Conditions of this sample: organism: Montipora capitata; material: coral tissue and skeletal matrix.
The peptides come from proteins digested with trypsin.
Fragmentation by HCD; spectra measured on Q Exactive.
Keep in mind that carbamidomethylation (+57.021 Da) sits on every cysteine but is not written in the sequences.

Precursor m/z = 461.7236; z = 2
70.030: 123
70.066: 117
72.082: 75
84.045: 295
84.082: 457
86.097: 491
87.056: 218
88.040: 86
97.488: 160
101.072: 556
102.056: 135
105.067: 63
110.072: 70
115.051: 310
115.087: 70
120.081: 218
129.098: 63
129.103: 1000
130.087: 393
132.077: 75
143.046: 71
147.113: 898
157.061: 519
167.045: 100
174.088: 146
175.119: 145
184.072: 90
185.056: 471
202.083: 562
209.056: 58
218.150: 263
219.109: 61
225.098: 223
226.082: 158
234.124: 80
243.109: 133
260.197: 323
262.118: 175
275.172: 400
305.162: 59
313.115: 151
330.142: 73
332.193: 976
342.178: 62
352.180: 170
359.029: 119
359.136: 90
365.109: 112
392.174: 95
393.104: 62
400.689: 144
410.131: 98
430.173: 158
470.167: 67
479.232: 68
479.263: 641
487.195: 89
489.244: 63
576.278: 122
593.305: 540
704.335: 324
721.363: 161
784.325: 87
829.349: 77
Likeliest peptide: SNQNFGGAK, probability 99%
Molecular formula: C38H59N13O14 | Precursor error: +2.4 ppm | Explained intensity: 67% | Bonds covered: 7 of 8 | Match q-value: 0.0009 | Observed mass: 921.433 Da | Order not shown by the fragments: S1-N2
Peak assignments:
70.030: 123 <n/a>
70.066: 117 <n/a>
72.082: 75 <n/a>
84.045: 295 <Q-NH3 immonium>
84.082: 457 <K-NH3 immonium>
86.097: 491 <n/a>
87.056: 218 <N immonium>
88.040: 86 <n/a>
97.488: 160 <n/a>
101.072: 556 <Q immonium>
102.056: 135 <n/a>
105.067: 63 <n/a>
110.072: 70 <n/a>
115.051: 310 <int. GG>
115.087: 70 <n/a>
120.081: 218 <F immonium>
129.098: 63 <n/a>
129.103: 1000 <y1-H2O>
130.087: 393 <y1-NH3>
132.077: 75 <n/a>
143.046: 71 <n/a>
147.113: 898 <y1>
157.061: 519 <n/a>
167.045: 100 <n/a>
174.088: 146 <a2>
175.119: 145 <n/a>
184.072: 90 <b2-H2O>
185.056: 471 <b2-NH3>
202.083: 562 <b2>
209.056: 58 <n/a>
218.150: 263 <y2>
219.109: 61 <n/a>
225.098: 223 <n/a>
226.082: 158 <n/a>
234.124: 80 <int. NF-CO>
243.109: 133 <int. NQ>
260.197: 323 <n/a>
262.118: 175 <int. NF>
275.172: 400 <y3>
305.162: 59 <n/a>
313.115: 151 <b3-NH3>
330.142: 73 <b3>
332.193: 976 <y4>
342.178: 62 <n/a>
352.180: 170 <n/a>
359.029: 119 <n/a>
359.136: 90 <n/a>
365.109: 112 <n/a>
392.174: 95 <n/a>
393.104: 62 <n/a>
400.689: 144 <n/a>
410.131: 98 <n/a>
430.173: 158 <n/a>
470.167: 67 <n/a>
479.232: 68 <n/a>
479.263: 641 <y5>
487.195: 89 <n/a>
489.244: 63 <n/a>
576.278: 122 <y6-NH3>
593.305: 540 <y6>
704.335: 324 <y7-NH3>
721.363: 161 <y7>
784.325: 87 <n/a>
829.349: 77 <n/a>